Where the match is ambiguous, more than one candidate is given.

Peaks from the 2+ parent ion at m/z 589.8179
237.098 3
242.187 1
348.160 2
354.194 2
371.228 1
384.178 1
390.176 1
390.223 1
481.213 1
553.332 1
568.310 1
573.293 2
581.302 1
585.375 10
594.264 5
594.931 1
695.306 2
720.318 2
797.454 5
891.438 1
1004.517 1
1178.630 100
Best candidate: [Gln->pyro-Glu]-QNRPDTPVLR, confident
Elemental formula: C50H83N17O16
Theoretical neutral mass: 1177.6204 Da
Mass error: +0.7 ppm
Intensity explained: 89%
Cleavages seen: 5 of 9
From protein: Lipoyl synthase (lipA, B8GW82)
Location: 24-33
Organism: Caulobacter vibrioides
Measured neutral mass: 1177.621 Da
Residues the ladder does not order: Q1-R3, P4-D5, P7-V8
Peak labels: 348.160: b6^2, 354.194: a3, 390.223: y7-H2O^2, 581.302: precursor-NH3^2, 585.375: y5, 594.264: b5, 695.306: b6, 797.454: y7, 891.438: b8, 1004.517: b9, 1178.630: precursor

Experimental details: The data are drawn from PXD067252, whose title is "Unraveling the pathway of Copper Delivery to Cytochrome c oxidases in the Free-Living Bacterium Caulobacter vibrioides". Derived from Caulobacter vibrioides NA1000. Experimental condition: strain: NA1000; material: whole cells. Enzymatic digestion was performed using trypsin. Acquired on timsTOF Pro.